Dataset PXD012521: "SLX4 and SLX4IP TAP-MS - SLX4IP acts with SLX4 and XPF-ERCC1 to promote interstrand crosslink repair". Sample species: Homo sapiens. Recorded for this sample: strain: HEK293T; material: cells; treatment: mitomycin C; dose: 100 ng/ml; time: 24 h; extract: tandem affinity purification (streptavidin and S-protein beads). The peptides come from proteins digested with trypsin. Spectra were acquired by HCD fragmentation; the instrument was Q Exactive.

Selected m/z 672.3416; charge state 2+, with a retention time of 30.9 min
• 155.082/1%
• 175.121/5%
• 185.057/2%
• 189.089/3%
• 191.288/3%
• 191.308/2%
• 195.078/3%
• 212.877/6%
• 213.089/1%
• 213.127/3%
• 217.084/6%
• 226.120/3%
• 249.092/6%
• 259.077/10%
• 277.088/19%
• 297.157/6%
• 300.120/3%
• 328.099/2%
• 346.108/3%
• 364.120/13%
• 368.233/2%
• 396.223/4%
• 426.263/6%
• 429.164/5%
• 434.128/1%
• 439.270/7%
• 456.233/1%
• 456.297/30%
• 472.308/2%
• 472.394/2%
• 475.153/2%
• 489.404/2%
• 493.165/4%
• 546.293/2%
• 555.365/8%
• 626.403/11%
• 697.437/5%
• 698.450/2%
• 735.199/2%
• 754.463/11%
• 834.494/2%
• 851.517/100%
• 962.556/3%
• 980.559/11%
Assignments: 175.121 y1, 456.297 y4, 555.365 y5, 626.403 y6, 697.437 y7, 754.463 y8, 851.517 y9, 426.263 y9^2+, 980.559 y10, 217.084 b2, 364.120 b3, 493.165 b4, 439.270 y4-NH3, 834.494 y9-NH3, 962.556 y10-H2O, 300.120 b3-CH4SO, 346.108 b3-H2O, 429.164 b4-CH4SO, 475.153 b4-H2O, 189.089 a2, 155.082 PG internal, 226.120 PGA internal, 249.092 EM[+15.9949]-CO internal, 259.077 EM[+15.9949]-H2O internal, 277.088 EM[+15.9949] internal, 297.157 PGAA internal
Shortlist:
1) SEM[+15.9949]EPGAAVPALR (99%)
Mods: oxidation on M3
Elemental formula: C56H94N16O20S
Calculated mass: 1342.6551 Da
Precursor error: +10.1 ppm
Cleavages seen: 9 of 12
Protein match: Structure-specific endonuclease subunit SLX4 (SLX4, Q8IY92)
Species: Homo sapiens
Order taken from the database: S1-E2, P10-L12